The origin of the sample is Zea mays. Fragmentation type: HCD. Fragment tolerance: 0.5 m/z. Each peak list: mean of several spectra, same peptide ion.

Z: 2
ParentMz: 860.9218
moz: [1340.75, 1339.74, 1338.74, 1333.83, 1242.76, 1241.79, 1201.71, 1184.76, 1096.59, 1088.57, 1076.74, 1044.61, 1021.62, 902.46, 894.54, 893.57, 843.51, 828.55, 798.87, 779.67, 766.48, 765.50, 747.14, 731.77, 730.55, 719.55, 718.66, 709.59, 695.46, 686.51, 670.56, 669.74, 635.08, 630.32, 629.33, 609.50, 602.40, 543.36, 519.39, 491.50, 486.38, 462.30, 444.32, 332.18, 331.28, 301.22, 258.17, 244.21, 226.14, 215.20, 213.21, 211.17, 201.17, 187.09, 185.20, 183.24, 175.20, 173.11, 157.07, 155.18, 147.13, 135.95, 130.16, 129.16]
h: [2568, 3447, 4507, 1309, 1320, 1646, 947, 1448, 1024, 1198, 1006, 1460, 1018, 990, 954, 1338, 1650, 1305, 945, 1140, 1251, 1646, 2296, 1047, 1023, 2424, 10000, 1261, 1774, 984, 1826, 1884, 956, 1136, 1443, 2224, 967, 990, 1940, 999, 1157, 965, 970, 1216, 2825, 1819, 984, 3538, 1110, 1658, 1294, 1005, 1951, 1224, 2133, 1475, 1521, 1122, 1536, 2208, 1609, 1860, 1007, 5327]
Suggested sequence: EVGPPGYQQGVFMSPK
Estimated confidence: 0.99
Elemental formula: C78H117N19O23S
Calculated mass: 1719.8290 Da
Bond coverage: 11 of 15
Ions assigned:
m/z 129.16: y1-H2O
m/z 147.13: y1
m/z 201.17: a2
m/z 211.17: b2-H2O
m/z 226.14: y2-H2O
m/z 244.21: y2
m/z 258.17: a3
m/z 331.28: y3
m/z 444.32: y4-H2O
m/z 462.30: y4 or b5-H2O
m/z 519.39: b6-H2O
m/z 609.50: y5
m/z 718.66: y13^2
m/z 747.14: y14^2
m/z 765.50: y7
m/z 828.55: b8
m/z 893.57: y8
m/z 894.54: y8+i
m/z 1021.62: y9
m/z 1184.76: y10
m/z 1241.79: y11 or b12-H2O
m/z 1338.74: y12
m/z 1339.74: y12+i